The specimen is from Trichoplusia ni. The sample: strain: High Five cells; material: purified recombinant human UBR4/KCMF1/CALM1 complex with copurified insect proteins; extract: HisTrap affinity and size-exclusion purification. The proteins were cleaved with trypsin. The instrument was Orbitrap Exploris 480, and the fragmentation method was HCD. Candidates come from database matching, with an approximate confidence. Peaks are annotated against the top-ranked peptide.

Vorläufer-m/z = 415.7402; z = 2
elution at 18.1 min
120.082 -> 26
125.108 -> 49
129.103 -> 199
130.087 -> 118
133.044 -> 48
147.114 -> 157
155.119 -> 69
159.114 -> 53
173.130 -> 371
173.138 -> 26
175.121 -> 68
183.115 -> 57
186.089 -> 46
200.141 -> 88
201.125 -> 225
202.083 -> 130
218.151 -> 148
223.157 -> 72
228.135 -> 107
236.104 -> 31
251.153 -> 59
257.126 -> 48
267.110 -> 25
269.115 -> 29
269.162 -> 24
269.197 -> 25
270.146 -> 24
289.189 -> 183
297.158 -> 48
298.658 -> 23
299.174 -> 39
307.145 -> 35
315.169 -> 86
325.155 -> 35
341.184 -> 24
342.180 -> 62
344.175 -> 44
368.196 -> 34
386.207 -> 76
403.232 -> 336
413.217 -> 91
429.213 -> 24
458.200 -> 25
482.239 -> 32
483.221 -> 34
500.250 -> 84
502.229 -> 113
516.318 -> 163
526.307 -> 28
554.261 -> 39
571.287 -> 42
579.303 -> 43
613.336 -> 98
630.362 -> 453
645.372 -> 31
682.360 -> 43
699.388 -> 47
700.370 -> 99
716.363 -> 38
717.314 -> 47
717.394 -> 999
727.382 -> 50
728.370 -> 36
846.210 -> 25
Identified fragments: y1 = 147.114, y2 = 218.151, y3 = 289.189, y4 = 403.232, y5 = 516.318, y6 = 630.362, y7 = 717.394, b2 = 201.125, b3 = 315.169, b6 = 613.336, y1-H2O = 129.103, y1-NH3 = 130.087, y2-H2O = 200.141, y4-NH3 = 386.207, y7-H2O = 699.388, y7-NH3 = 700.370, b2-H2O = 183.115, b3-H2O = 297.158, a2 = 173.130, internal-NA = 186.089, internal-SN = 202.083, internal-NI = 228.135, internal-NAA = 257.126, internal-INA = 299.174, internal-NIN = 342.180, internal-NINA = 413.217, internal-SNIN = 429.213
Interpretation: LSNINAAK
Assignment confidence: 0.99
Elemental formula: C35H63N11O12
Precursor mass error: +0.1 ppm
Explained intensity: 75%
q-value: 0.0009
Neutral mass: 829.466 Da
Residues whose order the peaks leave open: none